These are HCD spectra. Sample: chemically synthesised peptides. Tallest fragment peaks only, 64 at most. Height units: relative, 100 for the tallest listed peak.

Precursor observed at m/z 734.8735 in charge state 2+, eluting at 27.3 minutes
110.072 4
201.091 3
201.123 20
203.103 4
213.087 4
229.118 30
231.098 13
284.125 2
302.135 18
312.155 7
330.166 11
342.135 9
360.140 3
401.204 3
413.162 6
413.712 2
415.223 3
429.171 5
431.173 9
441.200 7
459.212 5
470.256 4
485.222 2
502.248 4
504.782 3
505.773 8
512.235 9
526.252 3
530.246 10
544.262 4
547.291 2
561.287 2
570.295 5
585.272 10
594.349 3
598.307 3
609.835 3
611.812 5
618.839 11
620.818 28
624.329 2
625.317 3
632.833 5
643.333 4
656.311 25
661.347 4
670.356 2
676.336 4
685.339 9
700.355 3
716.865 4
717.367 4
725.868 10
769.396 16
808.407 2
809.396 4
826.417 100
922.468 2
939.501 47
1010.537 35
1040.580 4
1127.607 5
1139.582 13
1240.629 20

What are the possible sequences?
VETEALGLARSHGE
Confidence: 99%

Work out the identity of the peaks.
110.072 immonium H
201.123 a2
203.103 int ET-CO
213.087 int ET-H2O
229.118 b2
231.098 int ET
284.125 int TEA-H2O
302.135 int TEA
312.155 b3-H2O
330.166 b3
360.140 int ETE
413.712 y8^2
429.171 y4
441.200 b4-H2O
459.212 b4
470.256 y9^2
502.248 a5
505.773 y10^2
512.235 b5-H2O
530.246 b5
561.287 y11-H2O^2
570.295 y11^2
585.272 y5
611.812 y12-H2O^2
620.818 y12^2
624.329 b12-NH3^2
625.317 b6-H2O
632.833 b12^2
643.333 b6
656.311 y6
661.347 b13^2
676.336 y13-H2O^2
685.339 y13^2
700.355 b7
725.868 p-H2O^2
769.396 y7
808.407 y8-H2O
809.396 y8-NH3
826.417 y8
922.468 y9-NH3
939.501 y9
1010.537 y10
1040.580 b10
1127.607 b11
1139.582 y11
1240.629 y12

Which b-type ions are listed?
b2, b3, b4, b5, b6, b7, b10, b11, b12 and b13.

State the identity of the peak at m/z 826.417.
m/z 826.417 corresponds to y8, i.e. the last 8 residues (GLARSHGE), charge 1+.

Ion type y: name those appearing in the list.
y4, y5, y6, y7, y8, y9, y10, y11, y12 and y13.

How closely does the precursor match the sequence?
Referenced to the computed m/z of 734.8732, the error is +0.5 ppm.